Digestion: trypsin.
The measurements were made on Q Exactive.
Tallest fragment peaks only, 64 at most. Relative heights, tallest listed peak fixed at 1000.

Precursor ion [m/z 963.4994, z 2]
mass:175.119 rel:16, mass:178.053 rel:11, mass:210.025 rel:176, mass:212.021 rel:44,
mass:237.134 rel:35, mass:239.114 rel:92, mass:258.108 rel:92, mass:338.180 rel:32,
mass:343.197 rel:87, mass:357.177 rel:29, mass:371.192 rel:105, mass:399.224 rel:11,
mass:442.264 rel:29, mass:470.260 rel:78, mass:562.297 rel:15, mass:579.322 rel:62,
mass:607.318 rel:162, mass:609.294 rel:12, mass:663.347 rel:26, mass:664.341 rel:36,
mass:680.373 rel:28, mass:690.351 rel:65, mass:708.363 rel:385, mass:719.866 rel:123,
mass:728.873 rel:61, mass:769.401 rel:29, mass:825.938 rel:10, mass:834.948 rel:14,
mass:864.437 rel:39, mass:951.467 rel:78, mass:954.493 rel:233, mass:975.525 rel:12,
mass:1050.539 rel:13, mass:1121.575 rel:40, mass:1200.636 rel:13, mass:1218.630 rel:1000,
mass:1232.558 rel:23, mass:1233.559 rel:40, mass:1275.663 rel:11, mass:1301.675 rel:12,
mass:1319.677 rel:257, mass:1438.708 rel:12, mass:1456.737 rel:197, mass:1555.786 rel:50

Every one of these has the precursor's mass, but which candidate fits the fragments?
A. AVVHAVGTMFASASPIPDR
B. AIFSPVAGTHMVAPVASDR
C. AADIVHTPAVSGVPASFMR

Selected: C, AADIVHTPAVSGVPASFMR.

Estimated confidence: very strong
Fragment annotation:
- 175.12: y(1)
- 237.13: internal-VH
- 239.11: internal-HT
- 258.11: b(3)
- 338.18: internal-VHT
- 343.20: a(4)
- 371.19: b(4)
- 399.22: internal-ADIV
- 442.26: a(5)
- 470.26: b(5)
- 579.32: a(6)
- 607.32: b(6)
- 680.37: a(7)
- 690.35: b(7)-H2O
- 708.36: b(7)
- 719.87: y(14)-H2O^2
- 728.87: y(14)^2
- 769.40: y(15)-H2O^2
- 825.94: y(16)-H2O^2
- 834.95: y(16)^2
- 864.44: y(8)
- 951.47: y(9)
- 954.49: parent-H2O^2
- 975.53: b(10)
- 1050.54: y(10)
- 1121.58: y(11)
- 1200.64: b(13)-H2O
- 1301.68: y(13)-H2O
- 1319.68: y(13)
- 1456.74: y(14)